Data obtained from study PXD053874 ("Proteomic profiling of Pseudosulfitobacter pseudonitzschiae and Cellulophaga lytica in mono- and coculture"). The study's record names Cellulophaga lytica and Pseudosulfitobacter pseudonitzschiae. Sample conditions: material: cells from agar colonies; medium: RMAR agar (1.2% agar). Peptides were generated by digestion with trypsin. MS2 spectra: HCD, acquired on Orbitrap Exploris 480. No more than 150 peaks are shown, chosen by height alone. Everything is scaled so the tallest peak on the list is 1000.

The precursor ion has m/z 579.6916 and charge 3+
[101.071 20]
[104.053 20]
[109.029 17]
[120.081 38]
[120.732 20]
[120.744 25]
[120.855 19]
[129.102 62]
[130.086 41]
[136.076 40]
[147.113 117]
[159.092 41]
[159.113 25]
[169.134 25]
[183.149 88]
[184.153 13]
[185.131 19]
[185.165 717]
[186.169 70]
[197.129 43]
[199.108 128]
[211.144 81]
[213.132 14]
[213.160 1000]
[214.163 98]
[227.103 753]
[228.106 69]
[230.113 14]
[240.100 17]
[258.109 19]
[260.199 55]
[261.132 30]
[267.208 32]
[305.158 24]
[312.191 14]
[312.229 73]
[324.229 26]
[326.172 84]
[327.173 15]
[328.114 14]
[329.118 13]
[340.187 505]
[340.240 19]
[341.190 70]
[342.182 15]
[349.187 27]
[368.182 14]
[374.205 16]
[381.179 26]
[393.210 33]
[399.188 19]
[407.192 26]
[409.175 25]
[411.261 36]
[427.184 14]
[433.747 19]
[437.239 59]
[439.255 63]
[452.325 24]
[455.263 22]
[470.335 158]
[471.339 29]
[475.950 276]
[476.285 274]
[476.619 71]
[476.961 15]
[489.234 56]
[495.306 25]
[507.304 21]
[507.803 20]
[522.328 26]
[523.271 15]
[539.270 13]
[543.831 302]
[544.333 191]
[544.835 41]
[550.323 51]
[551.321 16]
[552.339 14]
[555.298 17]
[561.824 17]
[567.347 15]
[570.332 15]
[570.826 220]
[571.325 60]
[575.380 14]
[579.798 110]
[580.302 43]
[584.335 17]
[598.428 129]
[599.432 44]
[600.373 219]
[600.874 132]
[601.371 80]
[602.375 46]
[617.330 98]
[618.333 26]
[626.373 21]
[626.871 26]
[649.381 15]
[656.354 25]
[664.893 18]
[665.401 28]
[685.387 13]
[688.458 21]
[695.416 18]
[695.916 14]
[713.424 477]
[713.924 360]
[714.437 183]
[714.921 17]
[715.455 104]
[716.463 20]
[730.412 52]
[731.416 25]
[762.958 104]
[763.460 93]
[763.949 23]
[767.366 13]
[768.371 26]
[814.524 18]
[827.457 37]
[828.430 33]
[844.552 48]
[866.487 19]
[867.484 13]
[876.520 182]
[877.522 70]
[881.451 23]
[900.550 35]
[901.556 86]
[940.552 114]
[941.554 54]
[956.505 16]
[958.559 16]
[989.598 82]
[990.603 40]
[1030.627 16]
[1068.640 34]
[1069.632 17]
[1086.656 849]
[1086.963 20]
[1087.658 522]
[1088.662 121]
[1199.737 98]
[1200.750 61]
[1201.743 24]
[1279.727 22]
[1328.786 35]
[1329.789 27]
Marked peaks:
129.102	y1-H2O
130.086	y1-NH3
136.076	immonium Y
147.113	y1
169.134	internal VP-CO
183.149	internal LP-CO
184.153	internal LP-CO M+1
185.165	a2
186.169	a2 M+1
197.129	internal VP
199.108	internal PE-CO
211.144	internal LP
213.160	b2
214.163	b2 M+1
227.103	internal PE
228.106	internal PE M+1
260.199	y2
312.229	b3
324.229	internal LPI
326.172	internal VPE
327.173	internal VPE M+1
340.187	internal PEL
341.190	internal PEL M+1
374.205	internal PIY
407.192	internal YDK
437.239	internal PELP
439.255	internal LVPE
452.325	y4-H2O
470.335	y4
471.339	y4 M+1
475.950	y12(3+)
476.285	y12(3+) M+1
476.619	y12(3+) M+2
489.234	internal PIYD
495.306	y8(2+)
543.831	y9(2+)
544.333	y9(2+) M+1
544.835	y9(2+) M+2
550.323	internal PELPI
551.321	internal PELPI M+1
598.428	y5
599.432	y5 M+1
600.373	y10(2+)
600.874	y10(2+) M+1
601.371	y10(2+) M+2
617.330	internal PIYDK
618.333	internal PIYDK M+1
664.893	y11(2+)
713.424	y12(2+)
713.924	y12(2+) M+1
762.958	y13(2+)
763.460	y13(2+) M+1
876.520	y7
877.522	y7 M+1
989.598	y8
990.603	y8 M+1
1068.640	y9-H2O
1086.656	y9
1087.658	y9 M+1
1088.662	y9 M+2
1199.737	y10
1200.750	y10 M+1
1201.743	y10 M+2
1328.786	y11
1329.789	y11 M+1
Shortlist:
1. VLVPELPIYDKPLLK (99%)
Formula: C85H141N17O21; Monoisotopic mass: 1736.0488 Da; Mass error: +2.4 ppm; Matched intensity: 79%; Cleavages seen: 11 of 14; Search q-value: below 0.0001; Source protein: Alpha/beta hydrolase fold protein (Celly_2013, F0RDS4); Position in protein: 49-63; Neutral mass: 1736.053 Da